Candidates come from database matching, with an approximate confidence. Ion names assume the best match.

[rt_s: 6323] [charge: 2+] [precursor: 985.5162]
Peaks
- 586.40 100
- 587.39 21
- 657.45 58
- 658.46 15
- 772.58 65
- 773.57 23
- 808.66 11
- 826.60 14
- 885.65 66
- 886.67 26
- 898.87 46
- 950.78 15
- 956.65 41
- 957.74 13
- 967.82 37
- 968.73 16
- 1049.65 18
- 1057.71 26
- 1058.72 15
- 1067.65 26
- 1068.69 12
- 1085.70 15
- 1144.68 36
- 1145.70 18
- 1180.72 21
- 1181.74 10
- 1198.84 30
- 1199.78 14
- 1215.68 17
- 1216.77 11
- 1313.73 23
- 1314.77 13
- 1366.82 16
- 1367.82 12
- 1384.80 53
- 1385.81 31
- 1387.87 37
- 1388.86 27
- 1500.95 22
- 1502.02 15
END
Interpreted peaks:
586.40,y5
657.45,y6
772.58,y7
885.65,y8
956.65,y9
1057.71,y10
1144.68,y11
1215.68,y12
1387.87,y13
1500.95,y14
898.87,y17²⁺
826.60,b8
1085.70,b11
1198.84,b12
1313.73,b13
1384.80,b14
808.66,b8-H2O
1067.65,b11-H2O
1180.72,b12-H2O
1366.82,b14-H2O
587.39,y5 13C
658.46,y6 13C
773.57,y7 13C
886.67,y8 13C
957.74,y9 13C
1058.72,y10 13C
1068.69,b11-H2O 13C
1145.70,y11 13C
1181.74,b12-H2O 13C
1199.78,b12 13C
1216.77,y12 13C
1314.77,b13 13C
1367.82,b14-H2O 13C
1385.81,b14 13C
1388.86,y13 13C
1502.02,y14 13C
Peptide call: SSPVVID[+57.0215]ASTAIDAPSNLR, probability 0.90
PTMs: carbamidomethylation on D7; Monoisotopic mass: 1969.0116 Da; Precursor mass error: +3.2 ppm; Intensity explained: 92%; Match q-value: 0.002; Protein's organism: Homo sapiens

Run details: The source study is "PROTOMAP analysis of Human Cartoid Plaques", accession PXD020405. Origin (species): Homo sapiens. Cleavage enzyme: trypsin. The method of fragmentation was CID. The fragment scans are low resolution (about ±0.5 m/z).